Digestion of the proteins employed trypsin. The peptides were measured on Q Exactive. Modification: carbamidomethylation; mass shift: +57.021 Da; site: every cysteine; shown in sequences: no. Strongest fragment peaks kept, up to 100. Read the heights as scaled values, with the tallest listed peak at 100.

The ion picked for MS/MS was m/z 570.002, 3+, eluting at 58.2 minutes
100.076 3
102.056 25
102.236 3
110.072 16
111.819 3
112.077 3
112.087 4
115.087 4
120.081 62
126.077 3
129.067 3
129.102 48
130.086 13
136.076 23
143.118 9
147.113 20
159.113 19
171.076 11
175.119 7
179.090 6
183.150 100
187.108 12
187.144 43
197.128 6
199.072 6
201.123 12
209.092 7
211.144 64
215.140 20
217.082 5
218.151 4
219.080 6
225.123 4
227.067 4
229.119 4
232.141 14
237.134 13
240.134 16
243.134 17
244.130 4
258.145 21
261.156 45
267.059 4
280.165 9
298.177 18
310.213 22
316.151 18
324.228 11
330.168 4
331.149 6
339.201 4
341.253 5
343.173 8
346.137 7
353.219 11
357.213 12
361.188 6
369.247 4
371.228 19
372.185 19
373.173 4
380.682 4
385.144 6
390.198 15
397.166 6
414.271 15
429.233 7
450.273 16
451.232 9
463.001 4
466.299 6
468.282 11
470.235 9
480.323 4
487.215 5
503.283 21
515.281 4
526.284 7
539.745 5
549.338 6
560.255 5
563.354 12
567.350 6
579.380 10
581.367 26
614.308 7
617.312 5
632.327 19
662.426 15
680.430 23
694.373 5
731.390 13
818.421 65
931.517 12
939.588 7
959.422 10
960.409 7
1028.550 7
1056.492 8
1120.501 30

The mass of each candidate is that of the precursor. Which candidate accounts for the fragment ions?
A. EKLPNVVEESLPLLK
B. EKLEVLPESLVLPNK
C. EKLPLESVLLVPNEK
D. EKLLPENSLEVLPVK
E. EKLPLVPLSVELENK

The answer is EKLPLVPLSVELENK, option E.

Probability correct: 99%
Ions assigned: 102.056 = a1 | 129.102 = y1-H2O | 130.086 = y1-NH3 | 147.113 = y1 | 240.134 = b2-H2O | 244.130 = y2-NH3 | 258.145 = b2 | 261.156 = y2 | 280.165 = int. PLS-H2O | 298.177 = int. PLS | 310.213 = int. PLV | 316.151 = int. SVE | 324.228 = int. LPL | 353.219 = b3-H2O | 371.228 = b3 | 372.185 = y3-H2O | 373.173 = y3-NH3 | 390.198 = y3 | 429.233 = int. LSVE | 450.273 = b4-H2O | 468.282 = b4 | 503.283 = y4 | 526.284 = int. PLSVE | 563.354 = b5-H2O | 581.367 = b5 | 614.308 = y5-H2O | 632.327 = y5 | 662.426 = b6-H2O | 680.430 = b6 | 731.390 = y6 | 818.421 = y7 | 931.517 = y8 | 1028.550 = y9